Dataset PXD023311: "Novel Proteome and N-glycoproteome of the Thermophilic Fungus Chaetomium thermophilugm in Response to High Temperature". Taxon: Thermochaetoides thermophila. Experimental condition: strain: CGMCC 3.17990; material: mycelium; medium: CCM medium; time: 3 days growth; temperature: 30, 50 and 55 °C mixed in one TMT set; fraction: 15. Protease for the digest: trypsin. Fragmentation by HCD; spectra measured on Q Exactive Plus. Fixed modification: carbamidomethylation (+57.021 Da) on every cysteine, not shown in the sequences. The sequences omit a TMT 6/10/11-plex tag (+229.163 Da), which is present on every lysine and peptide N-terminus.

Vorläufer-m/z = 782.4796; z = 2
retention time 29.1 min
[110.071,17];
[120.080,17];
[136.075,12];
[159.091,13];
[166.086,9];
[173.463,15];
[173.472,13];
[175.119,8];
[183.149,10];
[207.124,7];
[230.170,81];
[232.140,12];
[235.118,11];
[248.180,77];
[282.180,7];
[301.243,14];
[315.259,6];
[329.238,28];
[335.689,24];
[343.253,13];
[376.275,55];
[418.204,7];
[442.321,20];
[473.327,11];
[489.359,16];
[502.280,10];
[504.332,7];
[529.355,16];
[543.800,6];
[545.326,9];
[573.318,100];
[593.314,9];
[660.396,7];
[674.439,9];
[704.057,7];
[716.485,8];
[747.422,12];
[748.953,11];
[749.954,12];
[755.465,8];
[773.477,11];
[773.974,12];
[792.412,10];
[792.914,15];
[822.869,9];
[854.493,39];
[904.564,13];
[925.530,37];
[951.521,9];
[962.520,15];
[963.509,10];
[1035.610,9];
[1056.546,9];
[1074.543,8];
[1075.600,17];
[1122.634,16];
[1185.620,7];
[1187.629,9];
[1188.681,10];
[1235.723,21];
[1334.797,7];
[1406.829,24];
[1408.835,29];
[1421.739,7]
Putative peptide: VLSMSTNLLK
Confidence: 99%
Also possible: nothing close
Mods: only the fixed ones | Molecular formula: C64[13C]8H128N14[15N]2O19S | Calculated monoisotopic mass: 1562.9471 Da | Precursor mass error: -1.6 ppm | Share of listed intensity explained: 35% | From protein: LAA1-like C-terminal TPR repeats domain-containing protein (CTHT_0027080, G0S6W2) | Protein's organism: Chaetomium thermophilum | Residues the ladder does not order: none
Peak identities:
- tag ion, 230.170
- a1, 301.243
- b1, 329.238
- y1, 376.275
- b2, 442.321
- y2, 489.359
- b3, 529.355
- b4, 660.396
- y4, 716.485
- b5, 747.422
- precursor-18^2, 773.477
- precursor-18^2 isotope, 773.974
- y6, 904.564
- b7, 962.520
- y7, 1035.610
- b8, 1075.600
- y8, 1122.634
- b9, 1188.681
- y9, 1235.723